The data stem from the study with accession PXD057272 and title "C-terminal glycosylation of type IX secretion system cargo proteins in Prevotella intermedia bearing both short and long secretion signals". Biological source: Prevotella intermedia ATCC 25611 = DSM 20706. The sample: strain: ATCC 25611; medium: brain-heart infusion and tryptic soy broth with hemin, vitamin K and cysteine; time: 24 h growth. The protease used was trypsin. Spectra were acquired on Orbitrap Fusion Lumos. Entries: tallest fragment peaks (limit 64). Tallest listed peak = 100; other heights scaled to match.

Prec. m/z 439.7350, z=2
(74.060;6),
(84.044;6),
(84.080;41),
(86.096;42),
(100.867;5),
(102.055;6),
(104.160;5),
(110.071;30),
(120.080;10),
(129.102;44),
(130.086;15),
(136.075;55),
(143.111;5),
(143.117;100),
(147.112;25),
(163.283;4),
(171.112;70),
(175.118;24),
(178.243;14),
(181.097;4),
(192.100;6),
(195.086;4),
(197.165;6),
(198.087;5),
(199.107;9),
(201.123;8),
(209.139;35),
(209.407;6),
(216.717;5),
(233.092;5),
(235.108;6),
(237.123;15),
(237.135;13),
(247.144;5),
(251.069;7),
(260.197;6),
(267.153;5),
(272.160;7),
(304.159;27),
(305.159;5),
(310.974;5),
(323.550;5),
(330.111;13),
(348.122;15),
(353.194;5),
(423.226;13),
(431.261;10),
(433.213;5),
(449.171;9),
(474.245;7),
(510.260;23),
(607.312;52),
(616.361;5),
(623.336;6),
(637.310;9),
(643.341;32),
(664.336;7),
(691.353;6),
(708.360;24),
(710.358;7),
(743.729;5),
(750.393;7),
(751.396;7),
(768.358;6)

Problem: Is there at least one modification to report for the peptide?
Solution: Yes, namely dioxidation on M6.

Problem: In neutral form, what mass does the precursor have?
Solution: M = (m/z − 1.00728) × 2 = 877.455 Da.

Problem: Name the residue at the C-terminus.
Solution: Lysine (K)

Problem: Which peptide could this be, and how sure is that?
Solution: AVTPSM[+31.9898]LK - 0.90

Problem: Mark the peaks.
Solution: 74.060 = immonium T; 84.080 = immonium K-NH3; 86.096 = immonium L/I; 129.102 = y1-H2O; 130.086 = y1-NH3; 143.117 = a2; 147.112 = y1; 171.112 = b2; 181.097 = int(TP-H2O); 199.107 = int(TP); 201.123 = int(VT); 251.069 = int(SM[+31.9898]); 260.197 = y2; 272.160 = b3; 304.159 = y5^2; 330.111 = int(PSM[+31.9898]-H2O); 348.122 = int(PSM[+31.9898]); 423.226 = y3; 449.171 = int(TPSM[+31.9898]); 510.260 = y4; 607.312 = y5; 708.360 = y6

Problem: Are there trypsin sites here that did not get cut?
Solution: Missed cleavages: none.

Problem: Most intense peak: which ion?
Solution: That's a2 at m/z 143.117, in other words the first 2 residues (AV), charge 1+, minus CO.

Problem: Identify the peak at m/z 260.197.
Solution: m/z 260.197 is due to y2, that is, the last 2 residues (LK), charge 1+.